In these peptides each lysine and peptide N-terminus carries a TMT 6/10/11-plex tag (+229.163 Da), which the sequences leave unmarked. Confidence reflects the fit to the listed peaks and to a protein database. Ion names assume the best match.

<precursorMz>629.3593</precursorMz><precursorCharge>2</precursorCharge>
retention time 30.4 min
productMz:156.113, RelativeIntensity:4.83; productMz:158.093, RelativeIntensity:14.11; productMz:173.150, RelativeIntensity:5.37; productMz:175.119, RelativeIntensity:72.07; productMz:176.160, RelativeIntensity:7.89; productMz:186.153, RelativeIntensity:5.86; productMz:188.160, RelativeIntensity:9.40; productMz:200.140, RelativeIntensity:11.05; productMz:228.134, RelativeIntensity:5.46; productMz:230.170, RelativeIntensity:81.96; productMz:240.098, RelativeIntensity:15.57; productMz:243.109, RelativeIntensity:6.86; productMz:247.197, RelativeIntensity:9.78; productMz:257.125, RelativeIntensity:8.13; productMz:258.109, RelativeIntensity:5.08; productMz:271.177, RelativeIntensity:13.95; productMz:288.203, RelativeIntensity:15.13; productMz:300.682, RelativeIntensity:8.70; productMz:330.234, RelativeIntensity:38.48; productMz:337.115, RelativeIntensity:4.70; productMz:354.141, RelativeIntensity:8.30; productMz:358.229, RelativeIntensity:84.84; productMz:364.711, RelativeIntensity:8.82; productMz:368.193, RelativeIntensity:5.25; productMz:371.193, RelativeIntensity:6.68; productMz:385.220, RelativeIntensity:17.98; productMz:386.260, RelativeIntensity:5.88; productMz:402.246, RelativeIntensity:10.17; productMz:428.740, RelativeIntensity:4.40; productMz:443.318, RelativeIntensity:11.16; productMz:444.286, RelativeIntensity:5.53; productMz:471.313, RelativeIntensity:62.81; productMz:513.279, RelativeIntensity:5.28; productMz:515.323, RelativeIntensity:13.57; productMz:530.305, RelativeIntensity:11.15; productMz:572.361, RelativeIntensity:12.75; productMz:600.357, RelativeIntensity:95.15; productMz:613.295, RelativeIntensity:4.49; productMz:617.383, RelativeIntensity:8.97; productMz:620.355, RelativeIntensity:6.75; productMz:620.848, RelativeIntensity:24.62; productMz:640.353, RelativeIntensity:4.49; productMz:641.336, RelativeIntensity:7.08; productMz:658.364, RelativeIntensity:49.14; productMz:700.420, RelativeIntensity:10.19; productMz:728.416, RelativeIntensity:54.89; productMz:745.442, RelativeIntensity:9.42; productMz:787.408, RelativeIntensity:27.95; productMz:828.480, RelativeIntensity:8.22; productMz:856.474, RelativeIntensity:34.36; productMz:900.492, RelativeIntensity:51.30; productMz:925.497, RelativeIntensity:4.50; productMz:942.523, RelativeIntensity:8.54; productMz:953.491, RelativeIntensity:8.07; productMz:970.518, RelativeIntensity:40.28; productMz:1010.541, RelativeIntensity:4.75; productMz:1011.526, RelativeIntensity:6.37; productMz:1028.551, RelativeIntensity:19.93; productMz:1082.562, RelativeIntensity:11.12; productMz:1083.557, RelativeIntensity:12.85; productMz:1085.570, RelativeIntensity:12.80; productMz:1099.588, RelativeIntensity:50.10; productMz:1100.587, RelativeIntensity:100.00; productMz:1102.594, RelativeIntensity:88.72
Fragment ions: 158.09 [y1-NH3] | 175.12 [y1] | 200.14 [internal-NI-CO] | 228.13 [internal-NI] | 230.17 [intact tag] | 240.10 [internal-EQ-H2O] | 243.11 [internal-QN] | 257.13 [internal-QQ] | 258.11 [internal-EQ] | 271.18 [y2-NH3] | 288.20 [y2] | 330.23 [a1] | 358.23 [b1] | 371.19 [internal-LEQ] | 385.22 [y3-NH3] | 402.25 [y3] | 443.32 [a2] | 471.31 [b2] | 513.28 [y4-NH3] | 530.31 [y4] | 572.36 [a3] | 600.36 [b3] | 620.36 [p-H2O^2] | 620.85 [p-NH3^2] | 641.34 [y5-NH3] | 658.36 [y5] | 700.42 [a4] | 728.42 [b4] | 787.41 [y6] | 828.48 [a5] | 856.47 [b5] | 900.49 [y7] | 942.52 [a6] | 953.49 [b6-NH3] | 970.52 [b6]
Peptide call: QLEQQNIR [0.99]
Mods: only the fixed ones; Elemental formula: C50[13C]4H93N16[15N]O17; Calculated mass: 1256.7040 Da; Share of listed intensity explained: 68%; Cleavages seen: 7 of 7; Protein: Dynactin subunit 1 (DCTN1-p150, P13496)

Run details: Sample source (organism): Drosophila melanogaster. The sample: run type: fraction series; strain: w1118; material: thorax (skeletal muscle), male; mixed conditions: age 1 week and 8 weeks; fraction: 7. The digesting enzyme was trypsin. Recorded with HCD fragmentation (instrument: Orbitrap Fusion).